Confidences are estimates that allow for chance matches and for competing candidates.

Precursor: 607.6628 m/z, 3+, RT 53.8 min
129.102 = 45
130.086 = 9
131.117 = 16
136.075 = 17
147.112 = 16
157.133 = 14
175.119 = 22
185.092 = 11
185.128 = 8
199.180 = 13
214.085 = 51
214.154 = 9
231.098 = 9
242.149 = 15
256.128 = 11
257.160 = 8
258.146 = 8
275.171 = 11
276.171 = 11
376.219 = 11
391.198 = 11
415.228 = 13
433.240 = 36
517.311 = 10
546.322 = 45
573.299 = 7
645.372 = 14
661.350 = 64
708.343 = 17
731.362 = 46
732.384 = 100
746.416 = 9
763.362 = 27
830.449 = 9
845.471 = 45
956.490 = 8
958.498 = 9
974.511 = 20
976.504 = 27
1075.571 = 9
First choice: FKQLGATTELADLGTQK
How sure: confident
PTMs: none; Formula: C80H133N21O27; Precursor mass error: -0.8 ppm; Explained intensity: 68%; Bonds covered: 13 of 16; From protein: Peptidase M20 dimerisation domain-containing protein (A0A7M7HCK2); Residues: 55-71; Organism: Nasonia vitripennis
Assignments: 129.10 [y1-H2O] | 130.09 [y1-NH3] | 147.11 [y1] | 157.13 [internal LA-CO] | 185.13 [internal LA] | 214.15 [internal QL-CO] | 231.10 [internal TE] | 242.15 [internal QL] | 257.16 [y2-H2O] | 258.15 [y2-NH3] | 275.17 [y2] | 276.17 [b2] | 376.22 [y3] | 415.23 [y4-H2O] | 433.24 [y4] | 517.31 [b4] | 546.32 [y5] | 645.37 [b6] | 661.35 [y6] | 732.38 [y7] | 746.42 [b7] | 845.47 [y8] | 958.50 [b9-H2O] | 974.51 [y9] | 976.50 [b9] | 1075.57 [y10]

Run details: Sample from Nasonia vitripennis. Digestion protease: trypsin. Instrument of acquisition: Q Exactive HF.